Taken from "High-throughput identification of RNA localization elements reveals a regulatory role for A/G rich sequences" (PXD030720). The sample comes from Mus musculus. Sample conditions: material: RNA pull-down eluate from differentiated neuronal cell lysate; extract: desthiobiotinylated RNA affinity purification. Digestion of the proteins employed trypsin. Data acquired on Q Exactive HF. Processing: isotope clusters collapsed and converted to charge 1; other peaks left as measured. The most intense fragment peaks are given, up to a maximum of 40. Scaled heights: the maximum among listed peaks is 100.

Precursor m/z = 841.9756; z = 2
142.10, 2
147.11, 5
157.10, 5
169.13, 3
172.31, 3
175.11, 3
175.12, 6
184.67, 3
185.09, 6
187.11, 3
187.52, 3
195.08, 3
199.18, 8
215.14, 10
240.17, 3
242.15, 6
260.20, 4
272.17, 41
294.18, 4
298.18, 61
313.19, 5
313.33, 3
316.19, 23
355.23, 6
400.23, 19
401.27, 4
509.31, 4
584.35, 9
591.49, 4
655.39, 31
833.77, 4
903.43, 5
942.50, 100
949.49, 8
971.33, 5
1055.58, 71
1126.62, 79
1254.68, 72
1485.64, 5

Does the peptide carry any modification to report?
None.

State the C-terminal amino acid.
R (arginine).

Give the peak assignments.
175.12	y1
272.17	y2
400.23	y3
584.35	y5
655.39	y6
942.50	y9
1055.58	y10
1126.62	y11
1254.68	y12
316.19	b3
185.09	b2-H2O
298.18	b3-H2O
175.11	a2
215.14	internal-TL
242.15	internal-IQ
313.19	internal-IQA
355.23	internal-LIQ

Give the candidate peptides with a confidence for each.
TTLIQALTGEAALQPR
Posterior probability: 0.99

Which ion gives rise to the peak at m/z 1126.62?
The ion y11 accounts for m/z 1126.62: the last 11 residues (ALTGEAALQPR), charge 1+.

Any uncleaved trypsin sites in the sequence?
It has none.

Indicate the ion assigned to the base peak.
m/z 942.50 is due to y9, that is, the last 9 residues (TGEAALQPR), charge 1+.

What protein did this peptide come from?
Putative GTP-binding protein 6 (Gtpbp6, Q3U6U5), residues 298 to 313.